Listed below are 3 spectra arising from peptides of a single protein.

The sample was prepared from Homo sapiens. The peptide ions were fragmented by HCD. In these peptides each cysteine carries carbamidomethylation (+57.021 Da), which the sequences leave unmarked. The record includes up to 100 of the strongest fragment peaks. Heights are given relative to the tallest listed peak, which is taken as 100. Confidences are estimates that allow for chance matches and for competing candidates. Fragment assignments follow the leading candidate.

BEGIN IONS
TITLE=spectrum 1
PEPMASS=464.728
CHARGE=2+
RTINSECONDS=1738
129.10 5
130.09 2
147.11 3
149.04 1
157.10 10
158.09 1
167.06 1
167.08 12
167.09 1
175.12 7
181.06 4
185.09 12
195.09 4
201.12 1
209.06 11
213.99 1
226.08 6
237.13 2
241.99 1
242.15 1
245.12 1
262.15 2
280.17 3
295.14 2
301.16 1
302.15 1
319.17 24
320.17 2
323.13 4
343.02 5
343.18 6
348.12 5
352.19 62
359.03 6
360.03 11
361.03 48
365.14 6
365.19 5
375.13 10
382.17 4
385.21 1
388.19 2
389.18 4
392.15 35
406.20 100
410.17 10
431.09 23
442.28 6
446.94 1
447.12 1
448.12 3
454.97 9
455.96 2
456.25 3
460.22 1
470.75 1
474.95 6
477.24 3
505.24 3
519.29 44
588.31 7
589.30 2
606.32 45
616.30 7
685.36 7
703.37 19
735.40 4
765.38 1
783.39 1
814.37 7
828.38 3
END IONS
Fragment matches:
175.12,y1+
262.15,y2+
319.17,y3+
406.20,y4+
519.29,y5+
606.32,y6+
703.37,y7+
352.19,y7++
226.08,b2+
323.13,b3+
410.17,b4+
158.09,y1-NH3+
245.12,y2-NH3+
301.16,y3-H2O+
302.15,y3-NH3+
388.19,y4-H2O+
389.18,y4-NH3+
588.31,y6-H2O+
685.36,y7-H2O+
343.18,y7-H2O++
209.06,b2-NH3+
392.15,b4-H2O+
505.24,b5-H2O+
295.14,a3+
382.17,a4+
157.10,internal PS-CO
167.08,internal PS-H2O
185.09,internal PS
201.12,internal SL
385.21,internal PSLS
Peptide candidates:
  (pyro)-QNPSLSGSR 99%

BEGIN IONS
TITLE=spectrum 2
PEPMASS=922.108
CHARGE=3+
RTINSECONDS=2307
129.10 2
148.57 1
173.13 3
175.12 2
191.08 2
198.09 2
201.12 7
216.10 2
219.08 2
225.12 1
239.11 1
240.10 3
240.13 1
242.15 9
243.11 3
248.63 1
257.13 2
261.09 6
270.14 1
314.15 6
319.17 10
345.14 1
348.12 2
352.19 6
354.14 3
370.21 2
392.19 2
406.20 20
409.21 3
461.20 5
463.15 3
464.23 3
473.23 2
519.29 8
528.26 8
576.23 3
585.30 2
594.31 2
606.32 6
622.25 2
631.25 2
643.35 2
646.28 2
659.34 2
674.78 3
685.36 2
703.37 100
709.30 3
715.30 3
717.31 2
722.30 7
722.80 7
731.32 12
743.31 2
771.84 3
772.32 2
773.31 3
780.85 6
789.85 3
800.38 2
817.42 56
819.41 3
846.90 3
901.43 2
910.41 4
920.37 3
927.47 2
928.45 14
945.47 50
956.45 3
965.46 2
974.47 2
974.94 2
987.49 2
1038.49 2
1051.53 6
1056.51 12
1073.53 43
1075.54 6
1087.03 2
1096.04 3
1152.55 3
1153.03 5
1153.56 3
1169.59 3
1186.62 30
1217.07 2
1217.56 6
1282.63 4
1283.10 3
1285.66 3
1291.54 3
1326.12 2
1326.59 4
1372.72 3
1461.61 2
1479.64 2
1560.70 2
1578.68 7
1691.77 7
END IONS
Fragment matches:
175.12,y1+
319.17,y3+
406.20,y4+
519.29,y5+
606.32,y6+
703.37,y7+
352.19,y7++
817.42,y8+
409.21,y8++
945.47,y9+
473.23,y9++
1073.53,y10+
1186.62,y11+
643.35,y12++
1372.72,y13+
987.49,y18++
1051.53,y20++
1152.55,y22++
1217.07,y23++
1326.12,y25++
201.12,b2+
461.20,b4+
576.23,b5+
920.37,b9+
1291.54,b12+
646.28,b12++
1479.64,b14+
1578.68,b15+
789.85,b15++
1691.77,b16+
910.41,b17++
685.36,y7-H2O+
800.38,y8-NH3+
927.47,y9-H2O+
928.45,y9-NH3+
464.23,y9-H2O++
1056.51,y10-NH3+
528.26,y10-H2O++
1169.59,y11-NH3+
585.30,y11-NH3++
314.15,b3-H2O+
773.31,b8-H2O+
1461.61,b14-H2O+
731.32,b14-H2O++
1560.70,b15-H2O+
780.85,b15-H2O++
901.43,b17-H2O++
965.46,b18-H2O++
173.13,a2+
191.08,internal SM-CO
198.09,internal NT-H2O
216.10,internal NT
219.08,internal SM
242.15,internal LQ
243.11,internal QN
257.13,internal QQ
261.09,internal ME
345.14,internal ENT
348.12,internal SME
370.21,internal LQQ
463.15,internal SMED
1217.56,y23++ iso1
Peptide candidates:
  ISMEDSGAEKENTSVLQQNPSLSGSR 99%

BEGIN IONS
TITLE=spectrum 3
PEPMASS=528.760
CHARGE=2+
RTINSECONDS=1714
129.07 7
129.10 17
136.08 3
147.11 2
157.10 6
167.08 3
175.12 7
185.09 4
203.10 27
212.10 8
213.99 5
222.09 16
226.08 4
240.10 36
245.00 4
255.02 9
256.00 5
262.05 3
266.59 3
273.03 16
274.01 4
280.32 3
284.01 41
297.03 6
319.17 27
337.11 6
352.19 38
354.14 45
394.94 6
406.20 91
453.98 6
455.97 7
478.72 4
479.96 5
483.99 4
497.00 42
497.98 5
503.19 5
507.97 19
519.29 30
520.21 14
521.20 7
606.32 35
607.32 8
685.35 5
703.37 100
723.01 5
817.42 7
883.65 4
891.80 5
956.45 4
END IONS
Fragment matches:
175.12,y1+
319.17,y3+
406.20,y4+
519.29,y5+
606.32,y6+
703.37,y7+
352.19,y7++
817.42,y8+
240.10,b2+
354.14,b3+
222.09,b2-H2O+
337.11,b3-NH3+
520.21,b5-H2O+
521.20,b5-NH3+
212.10,a2+
157.10,internal PS-CO
167.08,internal PS-H2O
185.09,internal PS
Peptide candidates:
  (pyro)-QQNPSLSGSR 99%

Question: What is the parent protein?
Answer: Transcription initiation factor TFIID subunit 8 (TAF8, Q7Z7C8).

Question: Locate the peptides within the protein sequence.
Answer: ISMEDSGAEKENTSVLQQNPSLSGSR (258-283), QQNPSLSGSR (274-283), QNPSLSGSR (275-283).

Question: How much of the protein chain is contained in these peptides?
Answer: Residues covered: 26; residues in the protein: 310; coverage: 8%.